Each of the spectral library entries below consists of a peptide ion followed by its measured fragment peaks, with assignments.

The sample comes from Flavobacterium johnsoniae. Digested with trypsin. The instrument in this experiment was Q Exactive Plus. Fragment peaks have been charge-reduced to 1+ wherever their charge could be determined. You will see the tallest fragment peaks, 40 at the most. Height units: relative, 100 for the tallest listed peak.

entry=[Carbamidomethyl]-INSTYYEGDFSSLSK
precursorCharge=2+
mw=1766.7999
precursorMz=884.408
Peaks
129.102|10 [y1-H2O]
130.065|7
136.075|12 [immonium Y]
138.055|4
138.091|5
143.118|100 [a1]
159.077|4
159.091|19
182.129|5
183.112|4
198.124|21
200.140|8
215.138|5
234.145|7 [y2]
240.134|14
285.155|41 [b2]
354.178|7 [b3-H2O]
372.188|14 [b3]
428.214|5
434.262|6 [y4]
437.215|10
438.203|6
455.222|26 [b4-H2O]
521.295|14 [y5]
618.290|10 [b5-H2O]
668.359|18 [y6]
755.575|6
784.389|5
812.374|5
840.412|36 [y8]
969.450|19 [y9]
970.468|7
1026.450|5
1132.516|66 [y10]
1183.028|5
1295.587|41 [y11]
1396.636|23 [y12]
1483.664|26 [y13]
1597.705|12 [y14]
1598.721|14 [y14 M+1]
ID confidence: 85%